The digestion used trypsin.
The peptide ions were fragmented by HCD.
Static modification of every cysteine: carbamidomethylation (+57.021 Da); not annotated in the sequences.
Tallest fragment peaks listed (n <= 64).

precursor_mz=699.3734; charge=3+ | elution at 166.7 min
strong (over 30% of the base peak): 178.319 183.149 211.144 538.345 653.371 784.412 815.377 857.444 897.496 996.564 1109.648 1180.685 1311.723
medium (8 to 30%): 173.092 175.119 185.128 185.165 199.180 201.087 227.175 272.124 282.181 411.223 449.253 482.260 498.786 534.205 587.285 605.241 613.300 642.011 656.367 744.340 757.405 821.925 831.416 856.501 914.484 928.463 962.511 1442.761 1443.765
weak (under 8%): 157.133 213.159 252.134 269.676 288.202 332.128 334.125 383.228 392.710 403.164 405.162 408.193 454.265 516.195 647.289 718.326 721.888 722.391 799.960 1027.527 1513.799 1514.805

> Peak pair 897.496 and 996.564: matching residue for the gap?
The interval measures 99.068 and matches valine (V), residue mass 99.068.

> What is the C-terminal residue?
The residue is arginine (R).

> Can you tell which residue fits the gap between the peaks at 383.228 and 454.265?
The residue matching the gap of 71.037 is alanine (A), residue mass 71.037.

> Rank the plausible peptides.
ATPIAEAMMAIVLMDHLLR
Conf.: highly likely
Next best: ATPIAEAMMALVLMDHLLR, less likely
The sequence fits with Ile and with Leu.

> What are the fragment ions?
{"int. IA-CO": 157.133, "b2": 173.092, "y1": 175.119, "int. PI-CO": 183.149, "int. IA": 185.128, "int. IV-CO": 185.165, "int. LL-CO": 199.180, "int. AE": 201.087, "int. PI": 211.144, "int. IV": 213.159, "int. LL": 227.175, "b3-H2O": 252.134, "y4++": 269.676, "int. AEA": 272.124, "int. PIA": 282.181, "y2": 288.202, "int. EAM": 332.128, "int. AMM": 334.125, "b4": 383.228, "y6++": 392.710, "int. AEAM": 403.164, "int. AMMA": 405.162, "int. PIAE": 411.223, "y7++": 449.253, "b5": 454.265, "int. PIAEA": 482.260, "y8++": 498.786, "y4": 538.345, "int. PIAEAM": 613.300, "y17+++": 642.011, "y5": 653.371, "y11++": 656.367, "y12++": 721.888, "y12++ M+1": 722.391, "y13++": 757.405, "y6": 784.412, "y14++": 821.925, "y15++": 857.444, "y7": 897.496, "y17++": 962.511, "y8": 996.564, "y9": 1109.648, "y10": 1180.685, "y11": 1311.723, "y12": 1442.761, "y12 M+1": 1443.765, "y13": 1513.799, "y13 M+1": 1514.805}